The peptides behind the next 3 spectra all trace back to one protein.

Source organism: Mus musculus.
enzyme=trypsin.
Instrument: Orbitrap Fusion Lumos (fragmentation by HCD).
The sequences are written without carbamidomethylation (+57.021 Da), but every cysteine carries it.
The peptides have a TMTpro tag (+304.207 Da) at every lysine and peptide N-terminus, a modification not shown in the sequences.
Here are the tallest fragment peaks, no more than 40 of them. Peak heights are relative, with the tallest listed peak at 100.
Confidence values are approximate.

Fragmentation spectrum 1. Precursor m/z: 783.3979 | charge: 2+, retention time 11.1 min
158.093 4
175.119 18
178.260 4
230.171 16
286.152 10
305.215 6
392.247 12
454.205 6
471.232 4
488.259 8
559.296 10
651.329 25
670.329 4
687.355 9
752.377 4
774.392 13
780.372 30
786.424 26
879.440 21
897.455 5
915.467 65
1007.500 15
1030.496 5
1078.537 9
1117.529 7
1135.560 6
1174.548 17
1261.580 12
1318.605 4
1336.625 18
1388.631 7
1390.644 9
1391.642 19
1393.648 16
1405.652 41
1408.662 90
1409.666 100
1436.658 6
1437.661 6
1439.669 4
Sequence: SGSDEVQAGQQR, 0.99
Fragment matches: y8 at 915.47, b5 at 780.37, y7 at 786.42, b4 at 651.33, b6 at 879.44, y1 at 175.12, y11 at 1174.55, b7 at 1007.50, prec-H2O++ at 774.39, b1 at 392.25, y5 at 559.30, y2-NH3 at 286.15, b8 at 1078.54, y6 at 687.36, y4 at 488.26, y10 at 1117.53, tag ion at 305.22, b9 at 1135.56, y9 at 1030.50, y8-H2O at 897.46, y6-NH3 at 670.33, y4-NH3 at 471.23, y1-NH3 at 158.09, a5 at 752.38

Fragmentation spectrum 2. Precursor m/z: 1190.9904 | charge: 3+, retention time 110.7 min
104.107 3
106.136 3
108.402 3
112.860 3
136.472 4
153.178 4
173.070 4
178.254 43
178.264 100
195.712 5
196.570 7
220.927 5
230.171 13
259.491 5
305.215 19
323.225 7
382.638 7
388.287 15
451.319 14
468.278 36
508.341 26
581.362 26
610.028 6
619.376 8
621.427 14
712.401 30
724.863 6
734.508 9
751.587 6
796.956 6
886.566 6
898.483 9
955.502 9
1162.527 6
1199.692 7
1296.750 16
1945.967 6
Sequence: YLMWGLSSDLWGEKPNTSYIIGK, 0.99
Fragment matches: b1 at 468.28, b3 at 712.40, b2 at 581.36, y2 at 508.34, tag ion at 305.22, y9 at 1296.75, y1 at 451.32, y3 at 621.43, b4 at 898.48, y4 at 734.51, b5 at 955.50, int(GEK) at 619.38, y8 at 1199.69

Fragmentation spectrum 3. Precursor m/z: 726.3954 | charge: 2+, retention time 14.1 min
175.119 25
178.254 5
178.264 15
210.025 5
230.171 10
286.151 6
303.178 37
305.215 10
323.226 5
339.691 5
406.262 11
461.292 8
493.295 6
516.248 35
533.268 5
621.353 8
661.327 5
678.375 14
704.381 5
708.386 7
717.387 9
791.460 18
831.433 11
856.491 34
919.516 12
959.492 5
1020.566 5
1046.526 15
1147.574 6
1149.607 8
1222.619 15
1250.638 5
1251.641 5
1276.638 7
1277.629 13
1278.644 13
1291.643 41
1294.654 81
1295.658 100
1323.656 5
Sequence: TSQGLQTEQR, 0.99
Fragment matches: y2 at 303.18, y1 at 175.12, b5 at 791.46, y9 at 1046.53, b4 at 678.38, b6 at 919.52, y7 at 831.43, b1 at 406.26, tag ion at 305.22, prec-H2O++ at 717.39, b8 at 1149.61, b3 at 621.35, b2 at 493.30, y2-NH3 at 286.15, y5 at 661.33, y8 at 959.49, y4 at 533.27, b7 at 1020.57

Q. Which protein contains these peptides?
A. Complement C3 (C3, P01027).